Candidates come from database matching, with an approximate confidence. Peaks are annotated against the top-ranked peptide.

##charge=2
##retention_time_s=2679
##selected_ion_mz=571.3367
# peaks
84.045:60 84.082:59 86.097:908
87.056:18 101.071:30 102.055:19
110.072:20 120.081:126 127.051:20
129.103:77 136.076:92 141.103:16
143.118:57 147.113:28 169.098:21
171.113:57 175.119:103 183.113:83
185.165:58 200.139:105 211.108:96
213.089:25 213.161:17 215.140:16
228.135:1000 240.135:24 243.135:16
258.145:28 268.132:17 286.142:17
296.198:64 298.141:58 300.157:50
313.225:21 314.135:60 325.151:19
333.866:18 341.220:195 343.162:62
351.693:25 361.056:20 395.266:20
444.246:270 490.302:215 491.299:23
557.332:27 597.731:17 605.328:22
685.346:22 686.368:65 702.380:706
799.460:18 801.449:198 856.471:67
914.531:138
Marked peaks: 175.119 [y1] | 490.302 [y4] | 605.328 [y5] | 702.380 [y6] | 351.693 [y6++] | 801.449 [y7] | 914.531 [y8] | 228.135 [b2] | 341.220 [b3] | 685.346 [y6-NH3] | 211.108 [b2-NH3] | 200.139 [a2] | 313.225 [a3] | 185.165 [internal IV-CO] | 213.089 [internal PD] | 213.161 [internal IV] | 215.140 [internal TI] | 314.135 [internal PDT] | 86.097 [L/I immonium] | 87.056 [N immonium]
Shortlist: {"LNIVPDTITR": "99%"}
Modifications: none | Chemical formula: C50H88N14O16 | Precursor error: +7.5 ppm | Explained intensity: 70% | From protein: Peptidase S49 domain-containing protein (DDB_G0278333, Q54YA6) | Protein's organism: Dictyostelium discoideum | Residues whose order the peaks leave open: L1-N2, T7-T9

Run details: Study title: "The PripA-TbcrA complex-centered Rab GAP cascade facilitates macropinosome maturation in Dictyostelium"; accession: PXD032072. The biological material was derived from Dictyostelium discoideum. The proteins were cleaved with trypsin. Precursors were fragmented using HCD; instrument: Q Exactive.